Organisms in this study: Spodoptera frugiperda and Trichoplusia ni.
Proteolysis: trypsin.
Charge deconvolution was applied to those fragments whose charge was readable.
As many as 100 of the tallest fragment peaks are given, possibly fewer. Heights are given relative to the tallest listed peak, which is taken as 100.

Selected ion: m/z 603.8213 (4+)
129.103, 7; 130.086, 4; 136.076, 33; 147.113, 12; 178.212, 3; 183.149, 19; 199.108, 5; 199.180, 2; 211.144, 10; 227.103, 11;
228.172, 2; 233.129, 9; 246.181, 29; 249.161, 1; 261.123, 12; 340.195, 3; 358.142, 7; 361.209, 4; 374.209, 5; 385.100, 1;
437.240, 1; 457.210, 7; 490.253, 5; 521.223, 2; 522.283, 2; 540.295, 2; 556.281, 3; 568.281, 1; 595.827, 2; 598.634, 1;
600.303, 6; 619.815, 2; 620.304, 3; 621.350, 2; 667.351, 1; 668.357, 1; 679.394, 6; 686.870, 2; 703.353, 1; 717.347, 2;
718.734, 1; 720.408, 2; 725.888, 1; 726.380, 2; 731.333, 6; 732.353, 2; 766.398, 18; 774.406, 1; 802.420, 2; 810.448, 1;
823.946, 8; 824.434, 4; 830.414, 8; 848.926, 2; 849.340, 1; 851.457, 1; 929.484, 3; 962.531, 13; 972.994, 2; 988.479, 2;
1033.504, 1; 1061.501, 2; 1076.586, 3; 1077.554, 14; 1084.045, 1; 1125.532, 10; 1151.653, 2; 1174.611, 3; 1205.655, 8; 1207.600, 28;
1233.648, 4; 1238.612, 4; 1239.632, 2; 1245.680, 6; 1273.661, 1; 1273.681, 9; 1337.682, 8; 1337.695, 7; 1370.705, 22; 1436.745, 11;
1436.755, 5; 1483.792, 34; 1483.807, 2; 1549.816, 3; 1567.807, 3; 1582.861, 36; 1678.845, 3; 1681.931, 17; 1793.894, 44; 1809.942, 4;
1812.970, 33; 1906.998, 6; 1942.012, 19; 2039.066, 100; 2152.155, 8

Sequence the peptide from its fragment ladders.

The neutral mass of the precursor (m/z 603.8213, 4+) is 2411.256 Da.

y series, C-terminal end first, starting from the mass of water plus a proton (19.018):
y1 147.113: +128.095 = K
y2 246.181: +99.068 = V
y3 361.209: +115.028 = D
y4 490.253: +129.044 = E
y6 766.398: +276.145 = possibly L/I + Y (order not shown)
y8 962.531: +196.133 = possibly P + V (order not shown)
y9 1077.554: +115.023 = D
y10 1233.648: +156.094 = R
y11 1370.705: +137.057 = H
y12 1483.792: +113.087 = L/I
y13 1582.861: +99.069 = V
y14 1681.931: +99.070 = V
y15 1812.970: +131.039 = M
y16 1942.012: +129.042 = E
y17 2039.066: +97.054 = P
y18 2152.155: +113.089 = L/I
MH+ - last y ion: 260.11 = possibly L/I + M(+15.99), or P + Y (order not shown)

The b ladder begins at 1.007 (a proton) and is read from the N-terminus:
b2 261.123: +260.116 = possibly L/I + M(+15.99), or P + Y (order not shown)
b3 374.209: +113.086 = L/I
b5 600.303: +226.094 = possibly E + P (order not shown)
b7 830.414: +230.111 = possibly M + V (order not shown)
b8 929.484: +99.070 = V
b? 1809.942: +880.458 = a stretch of undetermined residues

Given the precursor mass, the b ion at 1809.942 and the y ion at 766.398 break bonds that are 163.07 apart: Y
Given the precursor mass, the b ion at 1809.942 and the y ion at 490.253 break bonds that are 113.08 apart: L/I

Sequence with mass gaps: (260.116 Da)LPEMVVLHRD(196.133 Da)YLEDVK. L = Leu or Ile.

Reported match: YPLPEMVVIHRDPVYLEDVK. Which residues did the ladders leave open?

YP weighs 260.116, for the gap of 260.116.
PV weighs 196.121, for the gap of 196.133.
The whole peptide comes to 2411.256 Da, against 2411.256 measured.

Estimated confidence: 99%
Identified fragments: 129.103 y1-H2O | 130.086 y1-NH3 | 136.076 imm Y | 147.113 y1 | 183.149 int. PL-CO | 199.108 int. PE-CO | 211.144 int. PL | 227.103 int. PE | 228.172 y2-H2O | 233.129 a2 | 246.181 y2 | 261.123 b2 | 358.142 int. PEM | 361.209 y3 | 374.209 b3 | 437.240 int. PLPE | 457.210 int. PEMV | 490.253 y4 | 521.223 int. YLED | 522.283 int. IHRD | 556.281 int. PEMVV | 568.281 int. PLPEM | 600.303 b5 | 667.351 int. PLPEMV | 717.347 int. PVYLED | 725.888 b12²⁺ | 766.398 y6 | 774.406 b13²⁺ | 802.420 a7 | 823.946 b14²⁺ | 830.414 b7 | 929.484 b8 | 962.531 y8 | 1076.586 y18²⁺ | 1077.554 y9 | 1084.045 b18²⁺ | 1233.648 y10 | 1370.705 y11 | 1483.792 y12 | 1582.861 y13 | 1681.931 y14 | 1809.942 b15 | 1812.970 y15 | 1942.012 y16 | 2039.066 y17 | 2152.155 y18